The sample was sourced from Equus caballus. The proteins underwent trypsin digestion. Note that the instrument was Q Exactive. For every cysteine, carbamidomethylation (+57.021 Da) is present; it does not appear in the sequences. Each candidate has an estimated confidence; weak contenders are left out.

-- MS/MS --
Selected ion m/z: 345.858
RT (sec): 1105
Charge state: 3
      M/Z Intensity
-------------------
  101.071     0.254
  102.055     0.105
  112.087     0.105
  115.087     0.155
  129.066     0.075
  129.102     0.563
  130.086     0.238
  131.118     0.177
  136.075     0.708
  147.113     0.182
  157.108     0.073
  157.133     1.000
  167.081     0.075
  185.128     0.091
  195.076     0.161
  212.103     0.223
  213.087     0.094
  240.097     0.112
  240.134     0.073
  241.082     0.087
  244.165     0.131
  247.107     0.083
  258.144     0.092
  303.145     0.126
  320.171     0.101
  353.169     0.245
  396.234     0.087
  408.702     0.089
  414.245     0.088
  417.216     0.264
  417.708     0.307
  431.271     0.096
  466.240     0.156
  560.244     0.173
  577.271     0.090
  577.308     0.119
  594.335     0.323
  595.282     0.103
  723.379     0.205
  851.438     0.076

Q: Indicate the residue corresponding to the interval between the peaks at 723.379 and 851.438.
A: Delta = 128.059; match: glutamine (Q) (residue mass 128.059).

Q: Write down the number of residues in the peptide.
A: It has 8 residues.

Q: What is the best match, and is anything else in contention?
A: ALQEYRQK
P(correct): 99%

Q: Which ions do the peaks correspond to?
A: 157.133 (a(2)), 136.075 (imm. Y), 129.102 (y(1)-H2O), 594.335 (y(4)), 417.708 (y(6)-NH3^2+), 417.216 (y(6)-H2O^2+), 101.071 (imm. Q), 130.086 (y(1)-NH3), 723.379 (y(5)), 147.113 (y(1)), 577.308 (y(4)-NH3), 102.055 (imm. E), 112.087 (imm. R-NH3), 320.171 (internal YR), 431.271 (y(3)), 258.144 (y(2)-NH3), 185.128 (b(2)), 577.271 (internal QEYR), 414.245 (y(3)-NH3), 851.438 (y(6))

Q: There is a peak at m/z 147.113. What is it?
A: The peak at m/z 147.113 comes from y(1), that is, the last residue (K), charge 1+.